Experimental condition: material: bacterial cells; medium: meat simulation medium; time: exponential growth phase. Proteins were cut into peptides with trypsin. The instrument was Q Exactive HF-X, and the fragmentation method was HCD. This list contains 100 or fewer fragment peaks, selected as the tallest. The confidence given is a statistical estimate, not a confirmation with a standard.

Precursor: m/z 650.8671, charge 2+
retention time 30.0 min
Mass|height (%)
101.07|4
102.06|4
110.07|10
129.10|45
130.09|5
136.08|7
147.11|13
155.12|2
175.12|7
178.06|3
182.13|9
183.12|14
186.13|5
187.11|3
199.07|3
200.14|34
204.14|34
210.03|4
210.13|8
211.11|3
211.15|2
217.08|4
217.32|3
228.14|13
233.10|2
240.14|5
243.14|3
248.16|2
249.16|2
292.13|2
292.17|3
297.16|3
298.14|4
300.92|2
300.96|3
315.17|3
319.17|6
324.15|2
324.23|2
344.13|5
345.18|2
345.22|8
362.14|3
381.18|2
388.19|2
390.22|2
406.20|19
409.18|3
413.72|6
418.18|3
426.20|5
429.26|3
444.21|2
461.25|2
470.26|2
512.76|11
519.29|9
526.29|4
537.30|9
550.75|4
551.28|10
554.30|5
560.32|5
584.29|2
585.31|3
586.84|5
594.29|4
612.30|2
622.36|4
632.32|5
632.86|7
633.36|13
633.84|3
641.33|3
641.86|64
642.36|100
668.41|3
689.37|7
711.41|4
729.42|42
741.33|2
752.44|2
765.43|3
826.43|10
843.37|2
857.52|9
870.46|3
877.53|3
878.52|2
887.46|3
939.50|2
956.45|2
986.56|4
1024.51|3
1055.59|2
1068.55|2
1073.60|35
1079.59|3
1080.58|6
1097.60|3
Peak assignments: 147.11 -> y1; 204.14 -> y2; 319.17 -> y3; 406.20 -> y4; 519.29 -> y5; 729.42 -> y7; 857.52 -> y8; 429.26 -> y8^2; 986.56 -> y9; 1073.60 -> y10; 537.30 -> y10^2; 586.84 -> y11^2; 228.14 -> b2; 315.17 -> b3; 444.21 -> b4; 1097.60 -> b10; 129.10 -> y1-H2O; 130.09 -> y1-NH3; 186.13 -> y2-H2O; 187.11 -> y2-NH3; 388.19 -> y4-H2O; 711.41 -> y7-H2O; 1055.59 -> y10-H2O; 210.13 -> b2-H2O; 211.11 -> b2-NH3; 297.16 -> b3-H2O; 298.14 -> b3-NH3; 426.20 -> b4-H2O; 554.30 -> b5-H2O; 765.43 -> b7-NH3; 877.53 -> b8-H2O; 1079.59 -> b10-H2O; 1080.58 -> b10-NH3; 101.07 -> a1; 200.14 -> a2; 641.86 -> precursor-H2O^2; 642.36 -> precursor-NH3^2; 199.07 -> int SE-H2O; 211.15 -> int PI; 217.08 -> int SE; 324.23 -> int PII; 345.18 -> int SEK; 526.29 -> int PIISD; 102.06 -> immonium E
Best hit: QVSEKPIISDGK
Match probability: 99%
Elemental formula: C56H97N15O20
Theoretical neutral mass: 1299.7034 Da
Share of listed intensity explained: 69%
Bonds covered: 10 of 11
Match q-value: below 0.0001